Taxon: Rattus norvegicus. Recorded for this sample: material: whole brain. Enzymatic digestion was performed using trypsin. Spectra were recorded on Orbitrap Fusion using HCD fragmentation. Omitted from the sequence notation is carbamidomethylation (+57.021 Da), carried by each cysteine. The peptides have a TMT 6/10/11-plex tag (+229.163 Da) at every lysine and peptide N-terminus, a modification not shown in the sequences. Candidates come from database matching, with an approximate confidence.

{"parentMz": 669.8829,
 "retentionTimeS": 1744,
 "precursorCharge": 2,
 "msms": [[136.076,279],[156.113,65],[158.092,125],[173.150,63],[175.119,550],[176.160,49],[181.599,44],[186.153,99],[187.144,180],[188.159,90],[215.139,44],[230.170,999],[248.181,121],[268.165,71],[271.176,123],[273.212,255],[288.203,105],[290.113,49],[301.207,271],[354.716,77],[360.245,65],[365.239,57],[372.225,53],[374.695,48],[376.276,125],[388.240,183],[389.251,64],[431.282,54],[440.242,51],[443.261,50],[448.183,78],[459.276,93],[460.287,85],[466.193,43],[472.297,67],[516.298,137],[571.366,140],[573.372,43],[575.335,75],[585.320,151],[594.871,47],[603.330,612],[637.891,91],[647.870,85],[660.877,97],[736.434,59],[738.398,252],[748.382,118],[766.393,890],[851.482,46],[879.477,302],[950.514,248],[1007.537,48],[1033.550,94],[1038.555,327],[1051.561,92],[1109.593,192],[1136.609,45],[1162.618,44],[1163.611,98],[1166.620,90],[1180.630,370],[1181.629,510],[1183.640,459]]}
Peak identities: 175.119 = y1 +R; 288.203 = y2 +I; 389.251 = y3 +T; 460.287 = y4 +A; 573.372 = y5 +I; 736.434 = y6 +Y; 1038.555 = y10; 301.207 = b1 +A; 388.240 = b2 +S; 459.276 = b3 +A; 516.298 = b4 +G; 603.330 = b5 +S; 766.393 = b6 +Y; 879.477 = b7 +I; 950.514 = b8 +A; 1051.561 = b9 +T; 158.092 = y1-NH3; 271.176 = y2-NH3; 372.225 = y3-NH3; 443.261 = y4-NH3; 585.320 = b5-H2O; 748.382 = b6-H2O; 1033.550 = b9-H2O; 273.212 = a1; 360.245 = a2; 431.282 = a3; 575.335 = a5; 738.398 = a6; 851.482 = a7; 660.877 = parent-H2O 2+; 187.144 = int TI-CO; 215.139 = int TI; 136.076 = Y immonium; 230.170 = intact tag
Likeliest peptide: ASAGSYIATIR - 99%
Organism: Rattus norvegicus
Observed mass: 1337.751 Da